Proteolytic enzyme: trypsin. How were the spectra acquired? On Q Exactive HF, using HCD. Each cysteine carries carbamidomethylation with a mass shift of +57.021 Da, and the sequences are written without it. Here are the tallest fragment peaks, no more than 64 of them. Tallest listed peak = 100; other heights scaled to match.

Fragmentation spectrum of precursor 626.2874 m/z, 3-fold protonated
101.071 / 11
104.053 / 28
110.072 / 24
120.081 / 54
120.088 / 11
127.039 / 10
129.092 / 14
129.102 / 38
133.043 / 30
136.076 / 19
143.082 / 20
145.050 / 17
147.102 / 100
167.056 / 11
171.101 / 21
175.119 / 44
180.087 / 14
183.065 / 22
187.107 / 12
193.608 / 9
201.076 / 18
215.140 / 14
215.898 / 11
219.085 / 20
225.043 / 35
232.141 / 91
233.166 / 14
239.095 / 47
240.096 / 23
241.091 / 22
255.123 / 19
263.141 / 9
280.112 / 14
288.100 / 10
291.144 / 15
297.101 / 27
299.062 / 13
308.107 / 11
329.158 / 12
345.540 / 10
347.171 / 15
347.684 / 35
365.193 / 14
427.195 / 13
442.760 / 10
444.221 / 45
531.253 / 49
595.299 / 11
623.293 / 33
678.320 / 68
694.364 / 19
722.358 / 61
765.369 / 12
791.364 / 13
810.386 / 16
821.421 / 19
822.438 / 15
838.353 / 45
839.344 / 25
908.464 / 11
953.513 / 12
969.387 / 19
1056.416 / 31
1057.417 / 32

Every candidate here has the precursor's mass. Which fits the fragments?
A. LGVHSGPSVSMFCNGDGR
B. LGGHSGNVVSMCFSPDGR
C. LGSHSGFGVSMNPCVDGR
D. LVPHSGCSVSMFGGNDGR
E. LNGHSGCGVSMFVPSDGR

The answer is LGGHSGNVVSMCFSPDGR, option B. Matching b and y ions: 3 for A, 15 for B, 3 for C, 3 for D and 5 for E.

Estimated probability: 0.99
Identified fragments: y1 +R (175.12) | y2 +G (232.14) | y3 +D (347.17) | y4 +P (444.22) | y5 +S (531.25) | y6 +F (678.32) | y7 +C (838.35) | y8 +M (969.39) | y9 +S (1056.42) | b4 (365.19) | b6^2 +SG (255.12) | b7 +N (623.29) | b8 +V (722.36) | b9 +V (821.42) | b10 +S (908.46) | y3-H2O (329.16) | y4-NH3 (427.20) | a7 (595.30) | a8 (694.36) | internal-VS (187.11) | internal-CF-CO (280.11) | internal-CF (308.11) | imm. M (104.05) | imm. H (110.07) | imm. F (120.08) | imm. C(cam) (133.04) | y9 M+1 (1057.42)